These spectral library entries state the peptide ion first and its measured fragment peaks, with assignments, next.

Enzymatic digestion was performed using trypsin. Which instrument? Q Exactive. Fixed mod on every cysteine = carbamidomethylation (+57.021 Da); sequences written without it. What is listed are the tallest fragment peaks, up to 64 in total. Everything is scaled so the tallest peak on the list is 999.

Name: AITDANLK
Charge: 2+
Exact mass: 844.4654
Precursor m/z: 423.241
(101.281 m/z, 27) (113.334 m/z, 25)
(129.102 m/z, 167)[y1-H2O] (135.396 m/z, 24)
(143.105 m/z, 29) (147.113 m/z, 125)[y1]
(157.134 m/z, 999)[a2] (185.128 m/z, 66)[b2]
(186.088 m/z, 87)[internal-AN] (217.082 m/z, 205)[internal-TD]
(234.935 m/z, 27) (252.944 m/z, 66)
(260.197 m/z, 100)[y2] (270.593 m/z, 29)
(288.120 m/z, 61)[internal-TDA] (301.115 m/z, 47)[internal-DAN]
(374.240 m/z, 44)[y3] (402.162 m/z, 129)[internal-TDAN]
(443.117 m/z, 113) (445.278 m/z, 146)[y4]
(463.667 m/z, 31) (493.749 m/z, 36)
(560.304 m/z, 121)[y5] (661.350 m/z, 334)[y6]
P(correct): 0.99

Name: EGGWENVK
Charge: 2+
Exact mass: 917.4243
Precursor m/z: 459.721
(102.054 m/z, 169)[a1] (110.071 m/z, 31)
(113.071 m/z, 33) (115.050 m/z, 21)[internal-GG]
(115.087 m/z, 19) (120.081 m/z, 265)
(129.103 m/z, 385)[y1-H2O] (130.066 m/z, 176)
(130.086 m/z, 324)[y1-NH3] (132.081 m/z, 343)
(141.066 m/z, 111) (141.102 m/z, 27)
(147.113 m/z, 514)[y1] (157.097 m/z, 27)
(159.078 m/z, 93)[a2] (159.092 m/z, 999)[imm(W)]
(169.097 m/z, 74) (170.060 m/z, 257)
(177.103 m/z, 378) (186.124 m/z, 149)[internal-NV-CO]
(187.087 m/z, 305) (198.087 m/z, 30)
(198.103 m/z, 35) (205.097 m/z, 239)
(212.103 m/z, 75) (214.119 m/z, 34)[internal-NV]
(216.115 m/z, 364)[internal-GW-CO] (226.083 m/z, 133)[b3-H2O]
(228.172 m/z, 28)[y2-H2O] (244.092 m/z, 122)[b3]
(244.109 m/z, 131)[internal-GW] (246.181 m/z, 277)[y2]
(256.129 m/z, 27) (261.155 m/z, 36)
(297.156 m/z, 35) (299.063 m/z, 23)
(307.169 m/z, 43) (316.129 m/z, 46)[internal-WE]
(325.149 m/z, 29)[internal-ENV-H2O] (337.115 m/z, 488)
(341.184 m/z, 28) (343.162 m/z, 20)[internal-ENV]
(343.199 m/z, 76)[y3-NH3] (355.162 m/z, 21)
(358.209 m/z, 256) (360.225 m/z, 298)[y3]
(366.156 m/z, 43) (384.167 m/z, 548)
(412.161 m/z, 176)[b4-H2O] (430.173 m/z, 72)[b4]
(443.032 m/z, 44) (445.241 m/z, 133)
(454.229 m/z, 18) (471.257 m/z, 390)[y4-H2O]
(489.267 m/z, 671)[y4] (516.278 m/z, 54)
(595.318 m/z, 33) (613.333 m/z, 288)
(658.320 m/z, 261)[y5-NH3] (675.346 m/z, 48)[y5]
(687.984 m/z, 22) (732.364 m/z, 87)[y6]
(858.503 m/z, 27) (871.000 m/z, 23)
P(correct): 0.99

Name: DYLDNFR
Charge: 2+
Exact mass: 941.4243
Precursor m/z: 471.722
(102.056 m/z, 32) (104.053 m/z, 52)
(107.049 m/z, 18) (110.072 m/z, 37)
(112.087 m/z, 16)[imm(R-NH3)] (115.087 m/z, 30)
(119.050 m/z, 29) (120.081 m/z, 278)[imm(F)]
(129.103 m/z, 147) (130.066 m/z, 22)
(130.087 m/z, 69) (135.068 m/z, 33)
(136.076 m/z, 541)[imm(Y)] (141.066 m/z, 17)
(141.103 m/z, 24) (143.118 m/z, 16)
(146.061 m/z, 103) (147.113 m/z, 100)
(155.118 m/z, 27) (158.093 m/z, 57)[y1-NH3]
(171.113 m/z, 29) (175.119 m/z, 186)[y1]
(183.114 m/z, 60) (183.149 m/z, 26)
(188.071 m/z, 69) (190.098 m/z, 41)
(191.082 m/z, 61) (200.140 m/z, 132)
(201.124 m/z, 40)[internal-LD-CO] (206.081 m/z, 96)
(208.072 m/z, 22) (211.108 m/z, 16)
(213.087 m/z, 14) (219.113 m/z, 17)
(228.135 m/z, 56) (229.118 m/z, 38)[internal-LD]
(230.078 m/z, 58)[internal-DN] (233.093 m/z, 84)
(233.165 m/z, 42) (234.077 m/z, 24)
(234.124 m/z, 52) (248.161 m/z, 37)
(251.103 m/z, 999)[a2] (261.088 m/z, 44)[b2-H2O]
(261.159 m/z, 35) (279.098 m/z, 52)[b2]
(285.155 m/z, 15) (288.202 m/z, 17)
(305.162 m/z, 87)[y2-NH3] (317.219 m/z, 30)
(322.189 m/z, 51)[y2] (332.198 m/z, 13)
(343.162 m/z, 31)[internal-LDN] (349.210 m/z, 27)
(402.177 m/z, 16) (419.203 m/z, 47)[y3-NH3]
(436.232 m/z, 414)[y3] (487.323 m/z, 19)
(534.233 m/z, 21)[y4-NH3] (551.259 m/z, 348)[y4]
(647.319 m/z, 22)[y5-NH3] (664.343 m/z, 471)[y5]
(714.450 m/z, 17) (861.605 m/z, 14)
P(correct): 0.99

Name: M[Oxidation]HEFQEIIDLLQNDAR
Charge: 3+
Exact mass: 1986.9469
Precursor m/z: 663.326
(101.072 m/z, 100)[imm(Q)] (102.055 m/z, 118)[imm(E)]
(104.053 m/z, 141)[imm(M)] (110.071 m/z, 99)[imm(H)]
(120.081 m/z, 804)[imm(F)] (129.103 m/z, 185)
(158.091 m/z, 156)[y1-NH3] (175.119 m/z, 454)[y1]
(197.129 m/z, 93) (201.125 m/z, 142)[internal-ID-CO]
(229.119 m/z, 217)[internal-ID] (246.157 m/z, 999)[y2]
(266.078 m/z, 107) (271.786 m/z, 100)
(353.913 m/z, 102) (443.586 m/z, 197)
(443.640 m/z, 124) (475.227 m/z, 245)[y4]
(586.261 m/z, 161)[y5-NH3] (603.288 m/z, 546)[y5]
(694.048 m/z, 117) (716.370 m/z, 227)[y6]
(819.323 m/z, 150) (829.452 m/z, 172)[y7]
(931.383 m/z, 137) (944.474 m/z, 173)[y8]
(1845.931 m/z, 149)
P(correct): 0.99

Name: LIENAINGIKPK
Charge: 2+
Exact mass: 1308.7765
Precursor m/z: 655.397
(102.055 m/z, 34)[imm(E)] (110.072 m/z, 110)
(129.067 m/z, 27) (129.102 m/z, 547)[y1-H2O]
(147.113 m/z, 112)[y1] (158.093 m/z, 27)[internal-NA-CO]
(161.651 m/z, 28) (172.072 m/z, 108)[internal-NG]
(175.119 m/z, 29) (186.088 m/z, 43)[internal-NA]
(189.097 m/z, 30) (199.181 m/z, 999)[a2]
(226.082 m/z, 54)[internal-EN-H2O] (226.155 m/z, 111)[y2-H2O]
(227.176 m/z, 232)[b2] (243.134 m/z, 36)[internal-IE]
(244.093 m/z, 57)[internal-EN] (244.166 m/z, 277)[y2]
(244.329 m/z, 26) (257.138 m/z, 52)
(285.158 m/z, 233)[internal-ING] (289.477 m/z, 26)
(297.121 m/z, 48)[internal-ENA-H2O] (299.172 m/z, 114)[internal-NAI]
(313.150 m/z, 29) (315.129 m/z, 132)[internal-ENA]
(353.218 m/z, 31) (356.192 m/z, 51)[internal-AING]
(357.179 m/z, 30)[internal-IEN] (370.246 m/z, 37)
(372.260 m/z, 241)[y3] (383.196 m/z, 27)
(428.213 m/z, 73)[internal-IENA] (444.048 m/z, 109)
(541.299 m/z, 34)[b5] (581.260 m/z, 47)
(599.358 m/z, 32) (627.284 m/z, 36)
(724.281 m/z, 46) (769.488 m/z, 70)[y7]
(796.204 m/z, 40) (896.510 m/z, 40)
(954.565 m/z, 127)[y9] (955.548 m/z, 75)
(1083.603 m/z, 137)[y10] (1124.416 m/z, 52)
P(correct): 0.99